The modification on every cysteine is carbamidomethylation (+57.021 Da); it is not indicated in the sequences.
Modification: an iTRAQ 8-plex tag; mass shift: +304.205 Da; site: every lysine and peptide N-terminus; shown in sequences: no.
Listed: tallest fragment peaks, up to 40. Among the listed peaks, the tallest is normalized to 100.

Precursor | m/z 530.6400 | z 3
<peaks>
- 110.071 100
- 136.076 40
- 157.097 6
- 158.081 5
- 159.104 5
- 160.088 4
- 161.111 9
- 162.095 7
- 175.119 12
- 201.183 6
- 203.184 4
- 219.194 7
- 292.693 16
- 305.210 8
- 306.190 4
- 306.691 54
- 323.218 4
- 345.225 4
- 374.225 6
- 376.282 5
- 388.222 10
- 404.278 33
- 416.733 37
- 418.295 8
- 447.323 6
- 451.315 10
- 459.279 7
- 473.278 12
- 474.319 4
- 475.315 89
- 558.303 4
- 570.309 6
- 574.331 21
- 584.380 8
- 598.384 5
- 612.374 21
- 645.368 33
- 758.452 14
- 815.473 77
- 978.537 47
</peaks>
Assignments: 110.071 -> immonium H, 136.076 -> immonium Y, 175.119 -> y_1, 305.210 -> tag ion, 306.691 -> b_3^2, 345.225 -> y_3, 376.282 -> a_1, 388.222 -> b_4^2, 404.278 -> b_1, 416.733 -> b_5^2, 447.323 -> a_2, 473.278 -> y_4, 475.315 -> b_2, 558.303 -> y_10^2, 574.331 -> y_5, 584.380 -> a_3, 612.374 -> b_3, 645.368 -> y_6, 758.452 -> y_7, 815.473 -> y_8, 978.537 -> y_9
Peptide call: VAHYGLATQLGR - very strong, 99%
Modifications: only the fixed ones; Calculated monoisotopic mass: 1588.8992 Da; Mass error: -0.7 ppm; Intensity explained: 84%; Bond coverage: 10 of 11; Order taken from the database: L10-G11

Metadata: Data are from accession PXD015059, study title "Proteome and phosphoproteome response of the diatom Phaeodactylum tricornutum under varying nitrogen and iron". The biological source of the sample is Phaeodactylum tricornutum. Recorded for this sample: material: cells. Digest: trypsin. The mass spectrometer used for acquisition was LTQ Orbitrap Velos.